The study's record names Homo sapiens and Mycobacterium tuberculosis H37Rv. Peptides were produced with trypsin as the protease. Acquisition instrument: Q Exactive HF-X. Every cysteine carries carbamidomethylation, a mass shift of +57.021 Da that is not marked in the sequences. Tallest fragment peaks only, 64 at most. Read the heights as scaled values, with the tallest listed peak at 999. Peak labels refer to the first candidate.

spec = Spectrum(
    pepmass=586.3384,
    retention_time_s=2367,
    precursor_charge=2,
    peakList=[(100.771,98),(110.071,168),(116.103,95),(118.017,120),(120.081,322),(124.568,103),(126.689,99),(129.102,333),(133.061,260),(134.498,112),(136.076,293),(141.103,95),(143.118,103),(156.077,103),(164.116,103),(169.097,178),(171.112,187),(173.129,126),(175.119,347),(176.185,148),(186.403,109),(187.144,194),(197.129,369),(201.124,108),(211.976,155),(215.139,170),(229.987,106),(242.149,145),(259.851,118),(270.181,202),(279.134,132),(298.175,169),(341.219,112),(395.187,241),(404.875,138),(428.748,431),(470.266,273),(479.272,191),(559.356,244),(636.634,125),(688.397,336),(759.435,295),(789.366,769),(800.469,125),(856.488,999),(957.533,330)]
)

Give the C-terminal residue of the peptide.
Arginine [R].

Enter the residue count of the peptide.
11 amino acid residues.

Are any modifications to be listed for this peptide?
None.

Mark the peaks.
175.119 [y1], 559.356 [y5], 688.397 [y6], 759.435 [y7], 856.488 [y8], 428.748 [y8²⁺], 957.533 [y9], 479.272 [y9²⁺], 215.139 [b2], 470.266 [y9-H2O²⁺], 197.129 [b2-H2O], 298.175 [b3-H2O], 187.144 [a2], 141.103 [int PA-CO], 169.097 [int PA], 173.129 [int VT-CO], 201.124 [int VT]

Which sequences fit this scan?
LTTPAEALVTR (prob. 99%)

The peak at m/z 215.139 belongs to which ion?
m/z 215.139: b2, the first 2 residues (LT), charge 1+.